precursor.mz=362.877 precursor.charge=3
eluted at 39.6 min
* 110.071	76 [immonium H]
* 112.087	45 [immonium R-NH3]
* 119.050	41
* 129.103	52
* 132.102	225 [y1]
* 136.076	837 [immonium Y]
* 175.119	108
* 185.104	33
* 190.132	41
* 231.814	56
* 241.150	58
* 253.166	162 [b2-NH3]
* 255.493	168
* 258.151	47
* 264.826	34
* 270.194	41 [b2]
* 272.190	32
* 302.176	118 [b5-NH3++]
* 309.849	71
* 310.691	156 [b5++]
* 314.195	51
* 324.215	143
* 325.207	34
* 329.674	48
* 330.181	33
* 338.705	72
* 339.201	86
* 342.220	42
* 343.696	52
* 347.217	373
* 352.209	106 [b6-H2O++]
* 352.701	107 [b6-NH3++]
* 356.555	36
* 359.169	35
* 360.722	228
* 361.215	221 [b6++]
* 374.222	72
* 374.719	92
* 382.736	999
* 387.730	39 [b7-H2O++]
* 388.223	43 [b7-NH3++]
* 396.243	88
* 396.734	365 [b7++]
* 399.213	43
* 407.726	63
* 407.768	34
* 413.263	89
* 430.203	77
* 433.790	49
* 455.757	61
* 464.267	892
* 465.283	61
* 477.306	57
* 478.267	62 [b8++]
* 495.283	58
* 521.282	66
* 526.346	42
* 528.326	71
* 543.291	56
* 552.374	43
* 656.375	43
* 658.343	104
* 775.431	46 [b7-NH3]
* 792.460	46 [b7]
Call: IRHGRTAYL
Probability correct: 99%
Molecular formula: C48H79N17O12
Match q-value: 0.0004
Protein match: Prostaglandin E2 receptor EP2 subtype (PTGER2, P43116)
Residues: 189-197
Neutral mass: 1085.609 Da
Residues the ladder does not order: I1-R2, H3-R5

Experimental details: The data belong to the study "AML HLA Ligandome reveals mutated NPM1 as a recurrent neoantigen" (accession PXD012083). The sample material stems from Homo sapiens. Sample conditions: material: peripheral blood mononuclear cells; clinical group: acute myeloid leukemia; extract: HLA-bound peptides (immunoprecipitation). The analysis was done without digesting the sample with a protease. Fragmentation by HCD.